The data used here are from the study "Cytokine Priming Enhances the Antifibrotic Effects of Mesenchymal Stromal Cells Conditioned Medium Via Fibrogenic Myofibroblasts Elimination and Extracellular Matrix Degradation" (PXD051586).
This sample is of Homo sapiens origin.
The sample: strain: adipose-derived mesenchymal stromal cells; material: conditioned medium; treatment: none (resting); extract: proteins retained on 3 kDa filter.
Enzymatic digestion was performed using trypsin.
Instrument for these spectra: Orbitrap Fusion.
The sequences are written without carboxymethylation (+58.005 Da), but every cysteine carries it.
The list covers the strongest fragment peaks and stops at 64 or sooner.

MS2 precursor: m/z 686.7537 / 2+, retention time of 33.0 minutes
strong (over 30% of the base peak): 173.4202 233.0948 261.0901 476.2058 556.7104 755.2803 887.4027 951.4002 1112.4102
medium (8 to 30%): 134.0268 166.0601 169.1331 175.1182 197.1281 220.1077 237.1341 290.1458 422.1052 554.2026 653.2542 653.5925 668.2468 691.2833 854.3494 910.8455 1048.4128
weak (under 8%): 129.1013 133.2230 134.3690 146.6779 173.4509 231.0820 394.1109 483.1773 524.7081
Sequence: CVCPVSNAM[Oxidation]CR, high
Modified residues: oxidation on M9 | Error: +0.1 ppm | Intensity explained: 75% | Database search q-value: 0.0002 | Species: Homo sapiens | Observed mass: 1371.493 Da
Peaks accounted for: 175.1182 y1, 554.2026 y4, 668.2468 y5, 755.2803 y6, 854.3494 y7, 951.4002 y8, 476.2058 y8++, 1112.4102 y9, 556.7104 y9++, 261.0901 b2, 422.1052 b3, 691.2833 y6-CH4SO, 887.4027 y8-CH4SO, 1048.4128 y9-CH4SO, 524.7081 y9-CH4SO++, 134.0268 a1, 233.0948 a2, 394.1109 a3, 169.1331 internal-PV-CO, 197.1281 internal-PV